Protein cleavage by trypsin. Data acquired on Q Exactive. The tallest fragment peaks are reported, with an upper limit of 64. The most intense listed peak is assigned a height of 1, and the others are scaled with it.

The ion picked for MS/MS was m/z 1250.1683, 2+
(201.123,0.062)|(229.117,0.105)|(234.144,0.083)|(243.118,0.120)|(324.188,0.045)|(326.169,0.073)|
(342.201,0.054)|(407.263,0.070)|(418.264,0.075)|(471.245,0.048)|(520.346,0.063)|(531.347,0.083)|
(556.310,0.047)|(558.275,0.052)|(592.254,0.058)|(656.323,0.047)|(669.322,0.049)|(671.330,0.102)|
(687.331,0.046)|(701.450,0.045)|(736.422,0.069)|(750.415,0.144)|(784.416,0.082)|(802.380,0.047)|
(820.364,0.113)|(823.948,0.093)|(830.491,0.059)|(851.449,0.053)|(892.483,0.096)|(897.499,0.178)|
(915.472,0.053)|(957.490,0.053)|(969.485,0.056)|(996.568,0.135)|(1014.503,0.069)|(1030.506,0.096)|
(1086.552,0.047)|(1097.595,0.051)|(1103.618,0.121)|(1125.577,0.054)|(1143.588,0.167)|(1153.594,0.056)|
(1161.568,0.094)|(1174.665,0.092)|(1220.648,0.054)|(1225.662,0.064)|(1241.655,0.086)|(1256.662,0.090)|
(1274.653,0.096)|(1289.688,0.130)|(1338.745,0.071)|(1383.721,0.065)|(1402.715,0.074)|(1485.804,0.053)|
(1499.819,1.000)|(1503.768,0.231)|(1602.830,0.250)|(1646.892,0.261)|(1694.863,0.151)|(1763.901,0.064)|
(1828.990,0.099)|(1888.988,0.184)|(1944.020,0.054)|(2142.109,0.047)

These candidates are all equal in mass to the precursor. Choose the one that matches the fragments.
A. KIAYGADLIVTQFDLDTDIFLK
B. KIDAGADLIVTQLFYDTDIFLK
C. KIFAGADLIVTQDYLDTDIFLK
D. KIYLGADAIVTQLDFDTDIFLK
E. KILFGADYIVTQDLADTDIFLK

The peptide is KIDAGADLIVTQLFYDTDIFLK (B). The b and y ions that match come to 5 for A, 21 for B, 5 for C, 5 for D and 5 for E.

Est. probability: 99%
Fragment assignments: 1602.830 -> y(13)+ | 1503.768 -> y(12)+ | 897.499 -> b(9)+ | 1143.588 -> y(9)-H2O+ | 996.568 -> b(10)+ | 671.330 -> b(7)+ | 1828.990 -> y(15)+ | 1274.653 -> y(10)+ | 1161.568 -> y(9)+ | 1256.662 -> y(10)-H2O+ | 1241.655 -> precursor-NH3++ | 784.416 -> b(8)+ | 1402.715 -> y(11)+ | 1338.745 -> b(13)+ | 407.263 -> y(3)+ | 736.422 -> y(6)+ | 1014.503 -> y(8)+ | 1225.662 -> b(12)+ | 1763.901 -> b(16)+ | 520.346 -> y(4)+ | 1944.020 -> y(16)+ | 342.201 -> int. DLI | 1485.804 -> b(14)+ | 851.449 -> y(7)+ | 1097.595 -> b(11)+ | 556.310 -> b(6)+